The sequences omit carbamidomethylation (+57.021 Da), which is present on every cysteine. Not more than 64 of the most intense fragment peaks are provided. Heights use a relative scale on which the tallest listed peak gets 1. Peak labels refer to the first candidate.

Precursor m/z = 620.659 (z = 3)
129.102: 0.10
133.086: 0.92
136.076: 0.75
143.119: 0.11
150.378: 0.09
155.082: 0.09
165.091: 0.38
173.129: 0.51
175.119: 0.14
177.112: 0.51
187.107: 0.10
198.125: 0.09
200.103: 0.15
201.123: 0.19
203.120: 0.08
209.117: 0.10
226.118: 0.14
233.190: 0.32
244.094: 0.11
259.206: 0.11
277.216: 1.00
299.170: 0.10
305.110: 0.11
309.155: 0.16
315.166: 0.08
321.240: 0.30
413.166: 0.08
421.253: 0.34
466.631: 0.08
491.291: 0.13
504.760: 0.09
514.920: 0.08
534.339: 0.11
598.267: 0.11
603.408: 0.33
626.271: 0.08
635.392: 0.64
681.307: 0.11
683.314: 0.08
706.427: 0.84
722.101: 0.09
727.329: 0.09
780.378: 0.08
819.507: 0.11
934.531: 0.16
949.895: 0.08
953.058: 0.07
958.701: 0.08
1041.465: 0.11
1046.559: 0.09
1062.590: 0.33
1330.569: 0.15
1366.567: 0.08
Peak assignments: y1 +R 175.12 | y3 +FV 421.25 | y4 +L 534.34 | y5 +T 635.39 | y6 +A 706.43 | y7 +I 819.51 | y8 +D 934.53 | y9 +Q 1062.59 | b5 598.27 | b9 1041.47 | b6-H2O 681.31 | b7-H2O 780.38
Candidate: WGEPQTVQDIATLFVR
Posterior probability: 0.99
Elemental formula: C85H130N22O25; Share of listed intensity explained: 27%; Observed mass: 1858.955 Da; Order not fixed by the main ion series: W1-Q5, T6-V7, F14-V15

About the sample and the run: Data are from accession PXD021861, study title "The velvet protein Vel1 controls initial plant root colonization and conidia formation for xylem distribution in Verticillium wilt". Species: Verticillium dahliae JR2. Experimental condition: strain: JR2; material: mycelium; medium: potato dextrose medium; time: 72 h growth; extract: GFP-Trap affinity pull-down. The digest was prepared with trypsin. Mass spectrometer: Q Exactive HF. These are deconvoluted peaks, so an ion of higher charge, the precursor included, can appear at its 1+ m/z.